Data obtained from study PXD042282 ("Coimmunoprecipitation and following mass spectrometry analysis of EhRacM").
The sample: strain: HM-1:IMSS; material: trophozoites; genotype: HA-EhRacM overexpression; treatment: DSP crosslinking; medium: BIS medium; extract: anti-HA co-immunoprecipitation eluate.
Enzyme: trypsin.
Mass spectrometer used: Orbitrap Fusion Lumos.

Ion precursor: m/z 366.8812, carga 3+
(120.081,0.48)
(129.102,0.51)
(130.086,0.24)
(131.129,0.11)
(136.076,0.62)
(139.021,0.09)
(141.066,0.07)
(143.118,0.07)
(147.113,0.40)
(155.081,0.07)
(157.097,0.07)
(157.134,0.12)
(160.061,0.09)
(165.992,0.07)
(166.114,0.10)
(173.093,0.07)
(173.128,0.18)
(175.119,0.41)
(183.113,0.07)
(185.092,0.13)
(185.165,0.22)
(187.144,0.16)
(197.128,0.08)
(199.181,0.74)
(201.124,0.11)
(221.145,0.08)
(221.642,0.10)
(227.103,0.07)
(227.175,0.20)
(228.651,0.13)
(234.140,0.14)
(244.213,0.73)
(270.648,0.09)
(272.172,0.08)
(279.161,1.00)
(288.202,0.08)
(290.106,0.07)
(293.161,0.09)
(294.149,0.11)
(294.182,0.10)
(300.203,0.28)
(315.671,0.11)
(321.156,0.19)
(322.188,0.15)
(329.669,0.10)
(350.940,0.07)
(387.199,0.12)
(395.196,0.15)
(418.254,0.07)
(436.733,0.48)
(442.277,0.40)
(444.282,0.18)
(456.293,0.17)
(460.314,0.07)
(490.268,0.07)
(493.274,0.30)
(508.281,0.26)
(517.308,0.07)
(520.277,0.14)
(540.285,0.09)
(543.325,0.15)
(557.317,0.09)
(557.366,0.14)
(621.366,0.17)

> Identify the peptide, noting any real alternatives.
LLVTDPERR
Probability: 0.99

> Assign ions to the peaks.
ion	m/z
y2++	166.11
y1+	175.12
a2+	199.18
b2+	227.18
y4-NH3++	270.65
y4++	279.16
y6++	387.20
y7++	436.73
y8++	493.27
y4-NH3+	540.29
y4+	557.32
b6-H2O+	621.37